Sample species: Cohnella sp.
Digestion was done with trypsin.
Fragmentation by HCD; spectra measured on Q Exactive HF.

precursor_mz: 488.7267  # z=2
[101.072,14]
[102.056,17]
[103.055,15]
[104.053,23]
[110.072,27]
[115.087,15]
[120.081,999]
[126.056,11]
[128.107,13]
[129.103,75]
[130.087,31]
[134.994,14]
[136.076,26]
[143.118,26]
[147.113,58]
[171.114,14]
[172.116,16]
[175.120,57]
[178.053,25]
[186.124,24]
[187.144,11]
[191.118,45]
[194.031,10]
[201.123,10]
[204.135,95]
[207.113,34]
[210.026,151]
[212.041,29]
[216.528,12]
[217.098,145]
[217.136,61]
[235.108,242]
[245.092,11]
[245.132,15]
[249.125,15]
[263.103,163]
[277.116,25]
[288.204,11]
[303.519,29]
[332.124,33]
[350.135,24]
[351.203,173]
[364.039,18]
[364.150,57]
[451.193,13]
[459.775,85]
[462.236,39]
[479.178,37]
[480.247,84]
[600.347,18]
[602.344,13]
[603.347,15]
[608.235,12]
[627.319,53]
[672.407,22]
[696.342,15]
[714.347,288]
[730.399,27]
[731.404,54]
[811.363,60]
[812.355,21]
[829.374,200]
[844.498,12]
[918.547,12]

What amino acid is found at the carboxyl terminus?
Lysine, written K.

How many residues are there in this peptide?
8 residues.

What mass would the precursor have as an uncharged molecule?
It comes to 975.439 Da, via (m/z − 1.00728) × 2.

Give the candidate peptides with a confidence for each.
{"FDSFEFGK": "99%"}

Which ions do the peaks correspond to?
102.056: E immonium, 120.081: F immonium, 129.103: y1-H2O, 130.087: y1-NH3, 147.113: y1, 186.124: y2-H2O, 204.135: y2, 235.108: a2, 245.092: b2-H2O, 249.125: int. FE-CO, 263.103: b2, 277.116: int. FE, 332.124: b3-H2O, 350.135: b3, 351.203: y3, 364.150: int. SFE, 462.236: y4-H2O, 479.178: int. DSFE, 480.247: y4, 608.235: b5-H2O, 627.319: y5, 696.342: y6-H2O, 714.347: y6, 811.363: y7-H2O, 812.355: y7-NH3, 829.374: y7